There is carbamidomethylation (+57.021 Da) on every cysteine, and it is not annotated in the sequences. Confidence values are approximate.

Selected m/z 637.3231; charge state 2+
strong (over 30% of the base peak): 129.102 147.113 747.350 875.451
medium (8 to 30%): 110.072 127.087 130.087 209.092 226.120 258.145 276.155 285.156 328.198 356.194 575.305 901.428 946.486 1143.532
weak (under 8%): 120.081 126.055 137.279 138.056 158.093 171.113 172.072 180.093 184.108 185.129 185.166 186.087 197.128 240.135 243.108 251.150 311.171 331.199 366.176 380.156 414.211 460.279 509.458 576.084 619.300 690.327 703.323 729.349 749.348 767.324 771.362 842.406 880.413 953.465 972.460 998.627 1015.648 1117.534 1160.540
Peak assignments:
| m/z | ion |
|---|---|
| 147.113 | y1 +K |
| 276.155 | y2 +E |
| 460.279 | y4 +AL |
| 575.305 | y5 +D |
| 690.327 | y6 +D |
| 747.350 | y7 +G |
| 875.451 | y8 +K |
| 946.486 | y9 +A |
| 1117.534 | y11 +GN |
| 130.087 | y1-17 |
| 258.145 | y2-18 |
| 729.349 | y7-18 |
| 129.102 | a1 |
| 158.093 | int(NA-28) |
| 172.072 | int(GN) |
| 185.129 | int(AL) |
| 186.087 | int(NA) |
| 243.108 | int(GNA) |
Candidate peptides:
  (carb)-IGNAKGDDALEK (99%)
Calculated mass: 1272.6310 Da
Matched intensity: 53%
Bonds covered: 9 of 11
Residues the ladder does not order: G2-N3, A9-L10

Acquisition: Taxonomy: Homo sapiens. Experimental condition: strain: HEK293T; material: cells; method: Q Exactive, data-dependent MS/MS. Proteins were subjected to digestion with trypsin. The data were collected using HCD fragmentation.